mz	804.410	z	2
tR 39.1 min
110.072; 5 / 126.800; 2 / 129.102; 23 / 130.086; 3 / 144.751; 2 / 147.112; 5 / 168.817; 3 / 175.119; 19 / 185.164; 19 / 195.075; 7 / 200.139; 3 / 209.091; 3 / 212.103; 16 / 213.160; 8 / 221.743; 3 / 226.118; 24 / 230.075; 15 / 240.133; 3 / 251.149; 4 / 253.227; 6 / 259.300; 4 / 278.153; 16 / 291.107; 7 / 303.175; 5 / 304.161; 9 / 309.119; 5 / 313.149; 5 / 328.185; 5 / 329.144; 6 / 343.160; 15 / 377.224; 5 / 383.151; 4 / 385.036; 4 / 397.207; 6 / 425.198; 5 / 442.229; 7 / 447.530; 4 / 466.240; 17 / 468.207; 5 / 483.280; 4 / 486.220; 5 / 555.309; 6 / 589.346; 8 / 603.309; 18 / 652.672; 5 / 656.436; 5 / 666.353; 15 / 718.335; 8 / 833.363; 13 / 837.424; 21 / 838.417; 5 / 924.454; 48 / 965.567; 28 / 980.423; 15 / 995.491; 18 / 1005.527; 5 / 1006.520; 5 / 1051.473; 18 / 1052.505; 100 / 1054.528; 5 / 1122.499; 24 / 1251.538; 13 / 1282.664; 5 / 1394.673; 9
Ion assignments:
175.119	y1 +R
303.175	y2 +Q
466.240	y3 +Y
666.353	y5 +SL
837.424	y7 +GN
924.454	y8 +S
995.491	y9 +A
1052.505	y10 +G
1394.673	y13 +DNL
213.160	b2 +IV
328.185	b3 +D
442.229	b4 +N
555.309	b5 +L
425.198	b4-NH3
185.164	a2
230.075	internal DN
329.144	internal VDN
343.160	internal DNL
Peptide call: IVDNLGASGNSLYQR via the M+1 peak - 90%
PTMs: none | Chemical formula: C68H111N21O24 | Calculated mass: 1605.8111 Da | Share of listed intensity explained: 47% | Observed mass: 1606.805 Da (M+1 peak) | Order not fixed by the main ion series: I1-V2, G9-N10, S11-L12

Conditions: The material is from Homo sapiens. The digestion used trypsin. Fragmentation: HCD.